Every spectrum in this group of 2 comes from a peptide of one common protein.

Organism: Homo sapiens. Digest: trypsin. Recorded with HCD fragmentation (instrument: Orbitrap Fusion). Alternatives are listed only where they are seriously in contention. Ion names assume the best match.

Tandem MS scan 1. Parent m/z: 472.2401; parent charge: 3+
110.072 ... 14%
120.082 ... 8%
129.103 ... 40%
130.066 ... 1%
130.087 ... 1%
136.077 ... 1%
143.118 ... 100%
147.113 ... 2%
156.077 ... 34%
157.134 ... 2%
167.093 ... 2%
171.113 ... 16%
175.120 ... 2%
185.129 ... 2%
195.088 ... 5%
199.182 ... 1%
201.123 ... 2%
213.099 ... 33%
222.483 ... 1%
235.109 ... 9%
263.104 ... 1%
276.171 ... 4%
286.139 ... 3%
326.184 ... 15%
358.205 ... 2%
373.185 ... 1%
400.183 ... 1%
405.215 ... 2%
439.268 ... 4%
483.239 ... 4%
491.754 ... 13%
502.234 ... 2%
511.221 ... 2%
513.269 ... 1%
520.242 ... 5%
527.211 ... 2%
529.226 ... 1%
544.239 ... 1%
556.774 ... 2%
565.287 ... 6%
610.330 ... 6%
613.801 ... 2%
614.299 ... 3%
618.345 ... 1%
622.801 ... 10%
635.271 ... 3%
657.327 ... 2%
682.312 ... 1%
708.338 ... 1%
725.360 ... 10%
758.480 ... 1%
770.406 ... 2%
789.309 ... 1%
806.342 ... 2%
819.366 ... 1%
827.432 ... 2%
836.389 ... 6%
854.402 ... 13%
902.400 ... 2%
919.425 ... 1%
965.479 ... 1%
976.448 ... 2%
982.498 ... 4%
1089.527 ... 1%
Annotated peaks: 143.118 a2, 156.077 y1, 213.099 y2, 171.113 b2, 326.184 y3, 110.072 imm H, 854.402 y8, 491.754 y9++, 725.360 y7, 622.801 y11++, 235.109 int DF-CO, 120.082 imm F, 610.330 y6, 565.287 y10++, 836.389 y8-H2O, 520.242 int DFKE, 195.088 y2-H2O, 982.498 y9, 439.268 y4, 276.171 int FK, 483.239 y9-NH3++, 286.139 b3, 976.448 b9, 405.215 int FKE, 613.801 y11-H2O++, 556.774 y10-NH3++, 1089.527 b10, 263.104 int DF, 965.479 y9-NH3, 400.183 int DGNI, 708.338 y7-NH3
First choice: GIDFKEDGNILGH, probability 0.99

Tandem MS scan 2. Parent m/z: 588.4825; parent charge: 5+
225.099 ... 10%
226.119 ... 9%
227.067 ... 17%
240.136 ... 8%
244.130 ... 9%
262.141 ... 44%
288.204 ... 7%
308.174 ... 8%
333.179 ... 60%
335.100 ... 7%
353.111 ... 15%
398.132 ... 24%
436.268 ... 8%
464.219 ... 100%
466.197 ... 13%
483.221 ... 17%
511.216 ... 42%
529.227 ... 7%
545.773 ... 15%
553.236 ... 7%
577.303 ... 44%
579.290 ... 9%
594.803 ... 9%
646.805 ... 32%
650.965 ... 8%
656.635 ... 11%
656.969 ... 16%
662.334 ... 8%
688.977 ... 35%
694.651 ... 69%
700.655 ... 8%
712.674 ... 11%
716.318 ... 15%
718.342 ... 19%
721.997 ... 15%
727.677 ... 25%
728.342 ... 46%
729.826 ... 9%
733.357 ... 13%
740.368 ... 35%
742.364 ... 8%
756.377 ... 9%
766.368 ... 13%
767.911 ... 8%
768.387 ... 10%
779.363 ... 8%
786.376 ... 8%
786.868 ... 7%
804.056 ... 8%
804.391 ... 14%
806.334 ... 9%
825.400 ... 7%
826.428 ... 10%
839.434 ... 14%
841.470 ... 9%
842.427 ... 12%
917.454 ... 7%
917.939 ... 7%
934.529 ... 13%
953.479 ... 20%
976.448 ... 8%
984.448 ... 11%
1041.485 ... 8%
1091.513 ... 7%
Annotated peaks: 464.219 y4, 333.179 y3, 728.342 y12++, 262.141 y2, 577.303 y5, 511.216 b5-H2O, 740.368 y6, 646.805 y11++, 398.132 b4-H2O, 953.479 y8, 227.067 b2-H2O, 545.773 y9++, 804.391 y20+++ 13C, 839.434 y7, 766.368 y19+++, 733.357 b13-H2O++, 984.448 b17-H2O++, 225.099 int SH, 594.803 b11-H2O++, 244.130 y2-H2O, 804.056 y20+++, 436.268 int LGHK, 742.364 b13++, 308.174 int LGH, 700.655 b18+++, 529.227 b5
First choice: EDGNILGHKLEYNYN(+0.98)SHNVYIMADK, probability 0.95

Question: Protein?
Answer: Green fluorescent protein (GFP, P42212, Aequorea victoria).

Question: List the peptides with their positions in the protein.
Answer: GIDFKEDGNILGH (127-139), EDGNILGHKLEYNYNSHNVYIMADK (132-156).

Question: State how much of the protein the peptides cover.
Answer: 30 of the 238 residues, or 13%.